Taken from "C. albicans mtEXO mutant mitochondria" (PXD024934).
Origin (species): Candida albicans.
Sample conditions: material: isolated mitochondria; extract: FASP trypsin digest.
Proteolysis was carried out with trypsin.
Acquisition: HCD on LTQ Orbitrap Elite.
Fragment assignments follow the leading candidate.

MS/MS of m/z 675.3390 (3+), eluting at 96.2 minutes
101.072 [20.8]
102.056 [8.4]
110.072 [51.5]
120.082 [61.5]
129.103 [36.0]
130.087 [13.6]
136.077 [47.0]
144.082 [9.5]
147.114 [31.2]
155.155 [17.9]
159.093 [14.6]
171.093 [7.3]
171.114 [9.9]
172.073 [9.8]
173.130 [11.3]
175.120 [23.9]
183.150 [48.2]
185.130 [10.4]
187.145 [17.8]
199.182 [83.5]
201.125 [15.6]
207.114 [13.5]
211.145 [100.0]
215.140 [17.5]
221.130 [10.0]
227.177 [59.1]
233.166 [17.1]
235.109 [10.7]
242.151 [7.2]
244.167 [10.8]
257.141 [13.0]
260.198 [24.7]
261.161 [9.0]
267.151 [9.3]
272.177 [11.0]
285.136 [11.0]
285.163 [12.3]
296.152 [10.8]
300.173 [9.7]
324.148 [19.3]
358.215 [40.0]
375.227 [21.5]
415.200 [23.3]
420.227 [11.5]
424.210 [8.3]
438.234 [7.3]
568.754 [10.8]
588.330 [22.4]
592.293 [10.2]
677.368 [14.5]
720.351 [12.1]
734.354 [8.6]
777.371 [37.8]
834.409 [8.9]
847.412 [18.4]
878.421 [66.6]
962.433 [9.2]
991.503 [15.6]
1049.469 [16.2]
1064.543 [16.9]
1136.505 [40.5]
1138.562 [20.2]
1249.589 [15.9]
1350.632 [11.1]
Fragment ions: y1 +R = 175.120, y4 +HYL = 588.330, y7 +SGD = 847.412, y7++ = 424.210, y8 +D = 962.433, y9 +S = 1049.469, y10 +S = 1136.505, y10++ = 568.754, y11 +L = 1249.589, y12 +T = 1350.632, b2 +IL = 227.177, y7-H2O++ = 415.200, a2 = 199.182, imm H = 110.072, imm Y = 136.077
Candidate: ILLGNYTLSSDSGDHYLR 90%
Theoretical neutral mass: 2023.0011 Da
Order not fixed by the main ion series: L3-Y6, S12-D14, H15-L17